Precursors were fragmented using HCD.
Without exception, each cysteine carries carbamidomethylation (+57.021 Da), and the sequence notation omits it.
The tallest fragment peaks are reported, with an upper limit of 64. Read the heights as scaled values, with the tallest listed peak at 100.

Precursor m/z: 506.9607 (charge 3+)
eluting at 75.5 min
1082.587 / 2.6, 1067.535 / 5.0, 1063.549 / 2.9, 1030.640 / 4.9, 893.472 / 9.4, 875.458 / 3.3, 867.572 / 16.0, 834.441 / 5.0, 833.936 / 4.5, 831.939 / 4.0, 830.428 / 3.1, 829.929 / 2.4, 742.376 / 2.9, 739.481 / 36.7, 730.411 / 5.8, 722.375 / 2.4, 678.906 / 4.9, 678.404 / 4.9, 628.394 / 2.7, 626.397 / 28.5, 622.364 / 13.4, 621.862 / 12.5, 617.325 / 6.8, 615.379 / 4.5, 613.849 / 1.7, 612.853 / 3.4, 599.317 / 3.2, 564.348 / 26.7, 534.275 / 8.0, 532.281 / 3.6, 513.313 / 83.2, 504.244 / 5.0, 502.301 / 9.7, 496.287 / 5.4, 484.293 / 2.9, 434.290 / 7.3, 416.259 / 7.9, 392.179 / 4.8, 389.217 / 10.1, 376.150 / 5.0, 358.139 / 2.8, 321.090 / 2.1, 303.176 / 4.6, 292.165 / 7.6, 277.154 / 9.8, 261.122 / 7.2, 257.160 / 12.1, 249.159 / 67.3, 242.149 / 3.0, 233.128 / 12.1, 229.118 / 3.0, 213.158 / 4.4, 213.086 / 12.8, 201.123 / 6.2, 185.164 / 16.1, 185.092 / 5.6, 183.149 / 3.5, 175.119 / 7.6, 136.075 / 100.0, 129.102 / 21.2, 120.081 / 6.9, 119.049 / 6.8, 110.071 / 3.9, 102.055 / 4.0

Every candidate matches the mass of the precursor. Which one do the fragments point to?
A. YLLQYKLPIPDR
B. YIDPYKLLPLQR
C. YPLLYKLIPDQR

(B)
Number of matched b and y ions: 5 for A, 16 for B and 4 for C.

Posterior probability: 99%
Labelled peaks:
m/z 136.08: imm Y
m/z 175.12: y1
m/z 185.09: DP-CO internal
m/z 201.12: ID-CO internal
m/z 213.09: DP internal
m/z 229.12: ID internal
m/z 233.13: PY-CO internal
m/z 242.15: LQ internal
m/z 249.16: a2
m/z 257.16: y4++
m/z 261.12: PY internal
m/z 277.15: b2
m/z 292.17: YK internal
m/z 303.18: y2
m/z 376.15: DPY internal
m/z 389.22: PYK internal
m/z 392.18: b3
m/z 416.26: y3
m/z 434.29: y7++
m/z 496.29: y4-NH3
m/z 502.30: PYKL internal
m/z 504.24: DPYK internal
m/z 513.31: y4
m/z 564.35: y9++
m/z 612.85: y10-H2O++
m/z 621.86: y10++
m/z 622.36: y10++ isotope
m/z 626.40: y5
m/z 678.40: y11++
m/z 678.91: y11++ isotope
m/z 739.48: y6
m/z 867.57: y7
m/z 875.46: b7-H2O
m/z 893.47: b7
m/z 1030.64: y8